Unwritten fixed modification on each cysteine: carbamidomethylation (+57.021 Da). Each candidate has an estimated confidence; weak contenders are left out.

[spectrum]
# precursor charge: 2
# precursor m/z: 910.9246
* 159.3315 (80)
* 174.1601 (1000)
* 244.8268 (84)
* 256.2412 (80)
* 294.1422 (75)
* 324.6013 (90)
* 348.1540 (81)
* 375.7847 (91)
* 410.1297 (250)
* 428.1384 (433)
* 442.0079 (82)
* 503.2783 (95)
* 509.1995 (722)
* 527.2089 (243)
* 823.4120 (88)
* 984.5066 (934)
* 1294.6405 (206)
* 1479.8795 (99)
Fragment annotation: y5 = 503.2783; y10 = 984.5066; y12 +YF = 1294.6405; b4 = 428.1384; b5 +V = 527.2089; b4-H2O = 410.1297; b5-H2O = 509.1995
What it could be:
1) [-17.0265]-QNDSVYFPGVNNPSTAK (0.90)
Backbone bonds with an ion: 4 of 16 | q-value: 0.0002 | Protein match: BRCT domain-containing protein (CELE_Y37E11B.10, H2KY66) | Residues: 339-355 | Organism: Caenorhabditis elegans | Measured neutral mass: 1819.835 Da | Stretches of unproven order: Q1-S4, Y6-F7, P8-N12, P13-K17

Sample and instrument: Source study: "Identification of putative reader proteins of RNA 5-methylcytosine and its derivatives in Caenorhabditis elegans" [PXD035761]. Organism: Caenorhabditis elegans. Experimental condition: material: whole worm lysate, RNA bait pulldown; time: gravid adult; medium: NGM plates with E. coli HB101. Proteolytic enzyme: trypsin. Note that the instrument was Q Exactive. Fragments with a clear isotope pattern were recalculated as singly charged ions.